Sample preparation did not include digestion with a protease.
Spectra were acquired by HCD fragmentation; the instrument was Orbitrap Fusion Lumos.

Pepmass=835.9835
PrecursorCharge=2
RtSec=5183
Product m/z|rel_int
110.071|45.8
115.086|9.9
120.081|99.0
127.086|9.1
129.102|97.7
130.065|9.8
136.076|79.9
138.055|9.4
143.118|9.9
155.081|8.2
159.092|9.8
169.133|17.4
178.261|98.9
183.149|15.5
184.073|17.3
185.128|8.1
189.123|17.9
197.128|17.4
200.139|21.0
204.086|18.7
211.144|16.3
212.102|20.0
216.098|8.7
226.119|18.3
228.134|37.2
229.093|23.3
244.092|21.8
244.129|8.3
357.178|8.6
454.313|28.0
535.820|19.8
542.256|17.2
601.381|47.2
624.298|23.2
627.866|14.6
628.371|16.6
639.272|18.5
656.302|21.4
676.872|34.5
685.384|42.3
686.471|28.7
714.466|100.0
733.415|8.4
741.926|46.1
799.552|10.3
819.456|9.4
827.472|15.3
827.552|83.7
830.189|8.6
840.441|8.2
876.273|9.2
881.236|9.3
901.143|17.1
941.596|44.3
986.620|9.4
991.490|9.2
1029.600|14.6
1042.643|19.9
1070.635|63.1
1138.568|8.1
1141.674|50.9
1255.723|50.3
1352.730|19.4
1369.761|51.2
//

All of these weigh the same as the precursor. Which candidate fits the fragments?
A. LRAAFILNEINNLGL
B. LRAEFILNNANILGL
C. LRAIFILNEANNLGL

C, i.e. LRAIFILNEANNLGL. b and y ions with a match: 7 for A, 4 for B and 13 for C.

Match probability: 99%
Fragment assignments: y2 = 189.123, b4 = 454.313, b5 = 601.381, b6 = 714.466, b7 = 827.552, b8 = 941.596, b9 = 1070.635, b9^2+ = 535.820, b10 = 1141.674, b11 = 1255.723, b12 = 1369.761, b12^2+ = 685.384, b13^2+ = 741.926, b12-NH3 = 1352.730, b12-NH3^2+ = 676.872, b13-NH3^2+ = 733.415, a6 = 686.471, a7 = 799.552, a9 = 1042.643, parent-NH3^2+ = 827.472, int(AI) = 185.128, int(LN-CO) = 200.139, int(NE-CO) = 216.098, int(LN) = 228.134, int(NN) = 229.093, int(NE) = 244.092, int(LNE) = 357.178, F immonium = 120.081